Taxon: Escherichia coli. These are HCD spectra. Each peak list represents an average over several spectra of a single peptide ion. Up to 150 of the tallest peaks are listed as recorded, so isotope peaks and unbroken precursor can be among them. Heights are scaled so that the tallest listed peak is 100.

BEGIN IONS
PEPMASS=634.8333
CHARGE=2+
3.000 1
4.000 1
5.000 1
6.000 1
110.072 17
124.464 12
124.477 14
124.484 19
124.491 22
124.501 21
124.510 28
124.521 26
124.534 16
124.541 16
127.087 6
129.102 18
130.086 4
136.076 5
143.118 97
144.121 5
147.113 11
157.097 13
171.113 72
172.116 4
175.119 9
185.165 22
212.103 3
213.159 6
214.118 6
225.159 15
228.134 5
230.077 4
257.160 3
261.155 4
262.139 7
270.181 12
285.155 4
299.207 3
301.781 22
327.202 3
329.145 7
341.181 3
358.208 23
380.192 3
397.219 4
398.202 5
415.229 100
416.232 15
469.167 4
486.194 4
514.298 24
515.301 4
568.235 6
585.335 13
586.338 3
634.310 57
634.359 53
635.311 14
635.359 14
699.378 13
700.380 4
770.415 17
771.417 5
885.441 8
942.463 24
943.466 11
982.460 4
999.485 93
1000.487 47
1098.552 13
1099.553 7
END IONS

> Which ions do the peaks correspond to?
y4+ at 415.229, a2+ at 143.118, y11+ at 999.485, b2+ at 171.113, y11+ 13C at 1000.487, y10+ at 942.463, y5+ at 514.298, y3+ at 358.208, int(LV-CO) at 185.165, y1-H2O+ at 129.102, y8+ at 770.415, y4+ 13C at 416.232, y7+ at 699.378, y6+ at 585.335, y12+ at 1098.552, int(VG) at 157.097, b3+ at 270.181, y1+ at 147.113, y10+ 13C at 943.466, y9+ at 885.441, y12+ 13C at 1099.553, int(VGGD) at 329.145, int(LV) at 213.159, int(VGG) at 214.118, int(AVG) at 228.134, y8+ 13C at 771.417, y4-NH3+ at 398.202, a2+ 13C at 144.121, b2+ 13C at 172.116, y11-NH3+ at 982.460, y1-NH3+ at 130.086, y5+ 13C at 515.301, int(NAV) at 285.155, int(GGD) at 230.077, y7+ 13C at 700.380, y4-H2O+ at 397.219, y2+ at 261.155, b4+ at 327.202, y3-NH3+ at 341.181, y6+ 13C at 586.338, int(PN) at 212.103, a4+ at 299.207

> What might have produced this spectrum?
GLVGGDANAVGPNK [99%]

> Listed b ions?
b2, b3 and b4.

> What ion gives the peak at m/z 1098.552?
The identity of the m/z 1098.552 peak is y12+: the last 12 residues (VGGDANAVGPNK), charge 1+.

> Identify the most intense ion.
The ion y4+ accounts for m/z 415.229: the last 4 residues (GPNK), charge 1+.